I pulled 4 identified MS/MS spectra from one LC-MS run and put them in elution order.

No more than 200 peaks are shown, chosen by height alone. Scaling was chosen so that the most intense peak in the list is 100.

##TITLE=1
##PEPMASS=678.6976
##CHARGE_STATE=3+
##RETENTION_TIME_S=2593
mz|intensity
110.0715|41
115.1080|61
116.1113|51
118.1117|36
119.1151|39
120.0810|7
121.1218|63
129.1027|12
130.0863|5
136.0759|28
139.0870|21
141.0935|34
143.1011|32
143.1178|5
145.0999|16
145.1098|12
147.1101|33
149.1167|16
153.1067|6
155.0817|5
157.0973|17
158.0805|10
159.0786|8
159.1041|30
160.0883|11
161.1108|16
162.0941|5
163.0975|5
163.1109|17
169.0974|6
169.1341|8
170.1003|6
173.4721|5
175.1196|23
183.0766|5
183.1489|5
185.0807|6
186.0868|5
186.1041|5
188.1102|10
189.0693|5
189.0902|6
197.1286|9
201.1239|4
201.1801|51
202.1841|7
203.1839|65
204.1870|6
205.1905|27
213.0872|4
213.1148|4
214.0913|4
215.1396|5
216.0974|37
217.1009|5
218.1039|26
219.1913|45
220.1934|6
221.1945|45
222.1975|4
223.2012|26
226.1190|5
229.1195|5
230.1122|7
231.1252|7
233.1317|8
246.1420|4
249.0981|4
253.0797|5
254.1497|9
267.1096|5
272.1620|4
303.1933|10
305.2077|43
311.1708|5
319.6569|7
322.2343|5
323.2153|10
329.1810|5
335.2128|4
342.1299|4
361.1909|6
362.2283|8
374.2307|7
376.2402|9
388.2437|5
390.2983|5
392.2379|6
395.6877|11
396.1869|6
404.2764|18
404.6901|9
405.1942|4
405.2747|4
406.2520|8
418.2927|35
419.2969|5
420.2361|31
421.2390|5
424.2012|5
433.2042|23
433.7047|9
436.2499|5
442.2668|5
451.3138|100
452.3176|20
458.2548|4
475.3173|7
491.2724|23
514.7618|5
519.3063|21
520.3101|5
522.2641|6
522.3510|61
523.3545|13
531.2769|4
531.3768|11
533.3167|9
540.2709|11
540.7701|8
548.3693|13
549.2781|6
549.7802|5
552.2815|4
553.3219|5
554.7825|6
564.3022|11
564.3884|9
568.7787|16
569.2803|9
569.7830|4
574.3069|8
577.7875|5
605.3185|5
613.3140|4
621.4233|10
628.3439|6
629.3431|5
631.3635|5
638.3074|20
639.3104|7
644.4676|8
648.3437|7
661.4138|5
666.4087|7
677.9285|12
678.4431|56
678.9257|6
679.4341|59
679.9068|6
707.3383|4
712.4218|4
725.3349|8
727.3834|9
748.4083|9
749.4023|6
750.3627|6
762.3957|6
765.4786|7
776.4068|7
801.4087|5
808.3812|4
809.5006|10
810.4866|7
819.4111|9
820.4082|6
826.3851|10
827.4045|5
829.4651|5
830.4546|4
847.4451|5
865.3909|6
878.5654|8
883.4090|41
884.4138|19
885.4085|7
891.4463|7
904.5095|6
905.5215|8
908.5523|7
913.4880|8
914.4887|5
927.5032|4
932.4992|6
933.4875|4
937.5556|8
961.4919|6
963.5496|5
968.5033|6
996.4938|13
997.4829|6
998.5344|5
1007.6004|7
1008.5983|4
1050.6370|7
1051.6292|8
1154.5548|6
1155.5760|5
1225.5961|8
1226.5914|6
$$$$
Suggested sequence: (+304.21)-DAM(+15.99)STGLTGAMGVAK(+304.21)
Probability: 99%
Other contenders: none found
Calculated mass: 2033.0747 Da; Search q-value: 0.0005; Stretches of unproven order: T8-G9, M11-G12
Annotation:
y1: 451.3138
y2: 522.3510
y3: 621.4233
b1: 420.2361
b2: 491.2724
b3: 638.3074
b4: 725.3349
b5: 826.3851
b6: 883.4090
b7: 996.4938
b9: 1154.5548
b10: 1225.5961
y4-NH3: 661.4138
b3-CH4SO: 574.3069
b4-H2O: 707.3383
b5-H2O: 808.3812
b6-CH4SO: 819.4111
b6-H2O: 865.3909
a1: 392.2379
TGA internal: 230.1122
GLTG internal: 329.1810
tag ion: 305.2077
reporter ion: 115.1080
reporter ion: 116.1113
reporter ion: 118.1117
reporter ion: 119.1151
reporter ion: 121.1218
b1 isotope: 421.2390
y1 isotope: 452.3176
y2 isotope: 523.3545
b3 isotope: 639.3104
b6-CH4SO isotope: 820.4082
b6 isotope: 884.4138
b10 isotope: 1226.5914

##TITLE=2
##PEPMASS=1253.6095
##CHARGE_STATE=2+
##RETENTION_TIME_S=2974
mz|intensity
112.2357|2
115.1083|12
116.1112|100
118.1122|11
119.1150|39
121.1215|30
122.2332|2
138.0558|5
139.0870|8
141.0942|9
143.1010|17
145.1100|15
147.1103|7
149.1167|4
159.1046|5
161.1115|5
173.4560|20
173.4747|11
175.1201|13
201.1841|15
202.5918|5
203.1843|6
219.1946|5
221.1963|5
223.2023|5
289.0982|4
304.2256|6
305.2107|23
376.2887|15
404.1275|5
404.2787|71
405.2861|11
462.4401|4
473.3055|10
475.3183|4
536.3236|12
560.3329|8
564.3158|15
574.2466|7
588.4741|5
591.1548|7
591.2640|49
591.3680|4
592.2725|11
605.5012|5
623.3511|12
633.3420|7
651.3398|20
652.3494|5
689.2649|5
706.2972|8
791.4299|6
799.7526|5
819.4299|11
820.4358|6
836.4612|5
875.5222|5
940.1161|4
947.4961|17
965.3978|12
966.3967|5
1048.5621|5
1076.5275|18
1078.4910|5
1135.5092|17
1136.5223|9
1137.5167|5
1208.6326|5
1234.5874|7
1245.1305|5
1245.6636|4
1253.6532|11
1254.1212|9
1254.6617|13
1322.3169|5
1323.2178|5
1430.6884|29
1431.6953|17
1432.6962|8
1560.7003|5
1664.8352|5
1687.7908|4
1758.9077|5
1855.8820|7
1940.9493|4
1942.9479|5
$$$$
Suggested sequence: (+304.21)-VC(+57.02)SPAQEPVVGIC(+57.02)VDQC(+57.02)QR
Probability: 99%
Other contenders: none found
Calculated mass: 2505.2081 Da; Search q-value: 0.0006; Stretches of unproven order: P4-A5, P8-V9, C13-V14, Q16-Q18
Annotation:
y1: 175.1201
y4: 591.2640
y5: 706.2972
y7: 965.3978
y8: 1078.4910
y9: 1135.5092
y10: 1234.5874
y12: 1430.6884
y14: 1687.7908
y16: 1855.8820
y17: 1942.9479
b1: 404.2787
b2: 564.3158
b3: 651.3398
b5: 819.4299
b6: 947.4961
b7: 1076.5275
y4-NH3: 574.2466
y5-NH3: 689.2649
b3-H2O: 633.3420
a1: 376.2887
a2: 536.3236
a3: 623.3511
QC(+57.02) internal: 289.0982
DQC(+57.02) internal: 404.1275
reporter ion: 115.1083
reporter ion: 116.1112
reporter ion: 118.1122
reporter ion: 119.1150
reporter ion: 121.1215
b1 isotope: 405.2861
y4 isotope: 592.2725
b5 isotope: 820.4358
y7 isotope: 966.3967
y9 isotope: 1136.5223
y9 2nd isotope: 1137.5167
y12 isotope: 1431.6953
y12 2nd isotope: 1432.6962

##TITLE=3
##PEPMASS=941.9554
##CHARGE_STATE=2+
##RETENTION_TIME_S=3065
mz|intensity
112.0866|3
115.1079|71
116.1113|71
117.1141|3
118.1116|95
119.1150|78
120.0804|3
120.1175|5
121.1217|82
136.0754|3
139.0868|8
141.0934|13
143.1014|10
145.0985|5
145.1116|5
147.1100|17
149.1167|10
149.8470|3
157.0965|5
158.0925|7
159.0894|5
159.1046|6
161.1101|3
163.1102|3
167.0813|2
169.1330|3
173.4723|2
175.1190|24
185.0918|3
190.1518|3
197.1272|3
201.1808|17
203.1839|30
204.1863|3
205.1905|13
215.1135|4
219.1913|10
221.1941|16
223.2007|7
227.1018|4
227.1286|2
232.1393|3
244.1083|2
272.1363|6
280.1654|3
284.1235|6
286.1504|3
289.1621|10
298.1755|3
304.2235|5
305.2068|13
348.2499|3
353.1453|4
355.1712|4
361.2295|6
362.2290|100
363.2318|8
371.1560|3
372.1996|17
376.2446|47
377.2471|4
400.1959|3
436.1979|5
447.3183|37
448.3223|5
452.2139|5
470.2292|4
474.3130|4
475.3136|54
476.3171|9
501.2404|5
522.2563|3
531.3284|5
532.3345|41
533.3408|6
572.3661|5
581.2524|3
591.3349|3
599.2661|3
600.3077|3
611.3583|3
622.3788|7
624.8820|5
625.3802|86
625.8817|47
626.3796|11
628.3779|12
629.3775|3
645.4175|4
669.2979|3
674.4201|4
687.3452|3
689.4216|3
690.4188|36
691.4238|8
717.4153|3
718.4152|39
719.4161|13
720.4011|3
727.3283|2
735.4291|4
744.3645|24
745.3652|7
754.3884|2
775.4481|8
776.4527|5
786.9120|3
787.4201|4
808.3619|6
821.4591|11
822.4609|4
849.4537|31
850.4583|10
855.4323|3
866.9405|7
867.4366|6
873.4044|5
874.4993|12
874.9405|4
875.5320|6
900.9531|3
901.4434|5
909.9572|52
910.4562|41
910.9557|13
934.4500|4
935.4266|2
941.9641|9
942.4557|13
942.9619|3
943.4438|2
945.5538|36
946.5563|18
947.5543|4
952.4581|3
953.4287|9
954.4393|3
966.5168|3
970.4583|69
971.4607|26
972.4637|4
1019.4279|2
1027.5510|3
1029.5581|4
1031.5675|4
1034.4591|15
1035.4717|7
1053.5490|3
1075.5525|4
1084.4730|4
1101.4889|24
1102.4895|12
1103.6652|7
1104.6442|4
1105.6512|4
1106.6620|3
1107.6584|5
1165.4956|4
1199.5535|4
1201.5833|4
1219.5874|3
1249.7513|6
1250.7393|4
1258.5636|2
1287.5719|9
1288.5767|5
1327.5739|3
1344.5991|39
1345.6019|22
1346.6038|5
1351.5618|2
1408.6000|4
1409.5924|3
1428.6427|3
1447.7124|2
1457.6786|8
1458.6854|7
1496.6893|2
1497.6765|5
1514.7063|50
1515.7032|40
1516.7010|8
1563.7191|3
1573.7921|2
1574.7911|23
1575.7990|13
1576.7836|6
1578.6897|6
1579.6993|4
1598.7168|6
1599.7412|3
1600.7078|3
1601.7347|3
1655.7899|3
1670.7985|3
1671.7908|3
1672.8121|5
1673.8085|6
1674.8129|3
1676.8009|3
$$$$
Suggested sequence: (+304.21)-GIGWMPEGSVEM(+15.99)NR
Probability: 99%
Other contenders: none found
Calculated mass: 1881.9020 Da; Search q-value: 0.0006; Stretches of unproven order: P6-E7, G8-S9, V10-E11
Annotation:
y1: 175.1190
y2: 289.1621
y3: 436.1979
y7: 808.3619
y9: 1034.4591
y10: 1165.4956
y11: 1351.5618
y12: 1408.6000
b1: 362.2290
b2: 475.3136
b3: 532.3345
b4: 718.4152
b5: 849.4537
b7: 1075.5525
b9: 1219.5874
b11: 1447.7124
y1-NH3: 158.0925
y2-NH3: 272.1363
y3-CH4SO: 372.1996
y4-CH4SO: 501.2404
y5-CH4SO: 600.3077
y6-CH4SO: 687.3452
y7-CH4SO: 744.3645
y8-CH4SO: 873.4044
y9-CH4SO: 970.4583
y11-CH4SO: 1287.5719
y12-CH4SO: 1344.5991
y13-CH4SO: 1457.6786
b9-H2O: 1201.5833
a2: 447.3183
a4: 690.4188
a5: 821.4591
parent-CH4SO^2: 909.9572
PEG internal: 284.1235
PEGS internal: 371.1560
PEGSVE internal: 599.2661
imm(R-NH3): 112.0866
imm(W): 159.0894
reporter ion: 115.1079
reporter ion: 116.1113
reporter ion: 117.1141
reporter ion: 118.1116
reporter ion: 119.1150
reporter ion: 120.1175
reporter ion: 121.1217
b1 isotope: 363.2318
a2 isotope: 448.3223
b2 isotope: 476.3171
b3 isotope: 533.3408
a4 isotope: 691.4238
b4 isotope: 719.4161
y7-CH4SO isotope: 745.3652
a5 isotope: 822.4609
b5 isotope: 850.4583
parent-CH4SO^2 isotope: 910.4562
parent-CH4SO^2 2nd isotope: 910.9557
y9-CH4SO isotope: 971.4607
y9-CH4SO 2nd isotope: 972.4637
y9 isotope: 1035.4717
y11-CH4SO isotope: 1288.5767
y12-CH4SO isotope: 1345.6019
y12-CH4SO 2nd isotope: 1346.6038
y12 isotope: 1409.5924
y13-CH4SO isotope: 1458.6854

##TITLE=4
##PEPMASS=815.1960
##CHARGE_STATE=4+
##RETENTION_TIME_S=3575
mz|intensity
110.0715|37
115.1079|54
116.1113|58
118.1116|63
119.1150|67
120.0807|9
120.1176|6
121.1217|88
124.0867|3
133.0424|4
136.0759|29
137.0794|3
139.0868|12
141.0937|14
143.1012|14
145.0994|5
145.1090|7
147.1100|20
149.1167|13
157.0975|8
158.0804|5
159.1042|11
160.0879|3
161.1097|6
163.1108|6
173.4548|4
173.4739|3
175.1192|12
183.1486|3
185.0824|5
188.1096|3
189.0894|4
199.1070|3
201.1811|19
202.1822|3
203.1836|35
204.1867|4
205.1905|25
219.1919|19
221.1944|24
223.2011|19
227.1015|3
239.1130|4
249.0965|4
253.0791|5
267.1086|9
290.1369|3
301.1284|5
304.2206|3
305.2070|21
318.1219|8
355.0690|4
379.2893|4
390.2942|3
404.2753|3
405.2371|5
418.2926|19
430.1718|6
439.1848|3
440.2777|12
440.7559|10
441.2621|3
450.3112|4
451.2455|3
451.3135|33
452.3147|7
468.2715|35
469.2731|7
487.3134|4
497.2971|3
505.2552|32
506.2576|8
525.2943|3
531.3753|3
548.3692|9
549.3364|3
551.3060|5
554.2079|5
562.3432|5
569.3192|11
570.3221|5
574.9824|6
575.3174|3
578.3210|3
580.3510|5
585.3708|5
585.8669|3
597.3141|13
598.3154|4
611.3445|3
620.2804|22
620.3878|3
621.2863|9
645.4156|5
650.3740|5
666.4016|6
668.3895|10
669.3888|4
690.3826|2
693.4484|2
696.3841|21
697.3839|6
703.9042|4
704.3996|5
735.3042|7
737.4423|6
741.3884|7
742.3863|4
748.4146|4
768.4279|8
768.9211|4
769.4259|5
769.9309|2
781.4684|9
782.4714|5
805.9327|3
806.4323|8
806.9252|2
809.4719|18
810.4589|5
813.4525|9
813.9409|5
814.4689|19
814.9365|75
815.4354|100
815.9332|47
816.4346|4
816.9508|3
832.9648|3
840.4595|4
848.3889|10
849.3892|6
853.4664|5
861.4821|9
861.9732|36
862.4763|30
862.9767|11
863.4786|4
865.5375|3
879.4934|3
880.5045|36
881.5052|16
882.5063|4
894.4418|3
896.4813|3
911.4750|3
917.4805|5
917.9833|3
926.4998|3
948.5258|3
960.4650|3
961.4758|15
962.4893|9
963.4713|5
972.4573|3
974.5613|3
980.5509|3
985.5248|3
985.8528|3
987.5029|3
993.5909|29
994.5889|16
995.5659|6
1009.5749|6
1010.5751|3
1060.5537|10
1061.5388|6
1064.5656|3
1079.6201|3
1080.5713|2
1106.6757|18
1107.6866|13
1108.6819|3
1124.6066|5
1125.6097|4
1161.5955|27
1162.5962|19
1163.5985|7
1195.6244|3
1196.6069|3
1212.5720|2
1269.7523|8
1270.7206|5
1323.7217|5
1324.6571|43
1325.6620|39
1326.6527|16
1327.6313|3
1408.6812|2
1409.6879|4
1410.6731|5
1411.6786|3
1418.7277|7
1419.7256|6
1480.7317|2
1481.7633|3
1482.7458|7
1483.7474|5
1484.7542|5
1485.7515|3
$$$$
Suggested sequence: (+304.21)-YEVLALLYHEPPEDDK(+304.21)ASQK(+304.21)
Probability: 99%
Other contenders: none found
Calculated mass: 3256.7748 Da; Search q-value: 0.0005; Organism: Sus scrofa; Stretches of unproven order: P12-D14, S18-Q19
Annotation:
y1: 451.3135
y3: 666.4016
y4: 737.4423
y5^2: 585.3708
y9^2: 813.4525
y10^2: 861.9732
y10^3: 574.9824
y11^2: 926.4998
b1: 468.2715
b2: 597.3141
b3: 696.3841
b4: 809.4719
b5: 880.5045
b6: 993.5909
b7: 1106.6757
b8: 1269.7523
b9^2: 703.9042
b10^2: 768.4279
b11^2: 816.9508
b14^2: 987.5029
y2-NH3: 562.3432
y10-NH3^2: 853.4664
y11-H2O^2: 917.4805
y14-NH3^2: 1124.6066
a1: 440.2777
a2: 569.3192
a3: 668.3895
a4: 781.4684
YHE internal: 430.1718
PPEDD internal: 554.2079
imm(H): 110.0715
imm(Y): 136.0759
reporter ion: 115.1079
reporter ion: 116.1113
reporter ion: 118.1116
reporter ion: 119.1150
reporter ion: 120.1176
reporter ion: 121.1217
imm(Y) isotope: 137.0794
y1 isotope: 452.3147
b1 isotope: 469.2731
a2 isotope: 570.3221
y10^3 isotope: 575.3174
y5^2 isotope: 585.8669
b2 isotope: 598.3154
a3 isotope: 669.3888
b3 isotope: 697.3839
b9^2 isotope: 704.3996
a4 isotope: 782.4714
y10^2 isotope: 862.4763
y10^2 2nd isotope: 862.9767
y10^2 3rd isotope: 863.4786
b5 isotope: 881.5052
b5 2nd isotope: 882.5063
y11-H2O^2 isotope: 917.9833
b6 isotope: 994.5889
b7 isotope: 1107.6866
b7 2nd isotope: 1108.6819

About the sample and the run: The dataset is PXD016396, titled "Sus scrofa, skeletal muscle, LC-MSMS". The material is from Sus scrofa domesticus. Weaned piglets were fed a control diet (1.31% lysine), a lysine-deficient diet (0.83%), or a lysine-deficient diet followed by rescue with the control level, to test whether satellite cells and the mTORC1 pathway mediate lysine-driven muscle growth. Longissimus dorsi muscle from day 28 was analysed by 8-plex iTRAQ proteomics, with the three diet groups multiplexed in each run. Conditions of this sample: run type: fraction series; strain: Duroc x Landrace x Large White crossbred; material: longissimus dorsi skeletal muscle; multiplexed diets: control (1.31% lysine), lysine deficiency (0.83% lysine), lysine rescue, pooled reference; fraction: 14. Proteins were subjected to digestion with trypsin. Instrument: Orbitrap Fusion (fragmentation by HCD).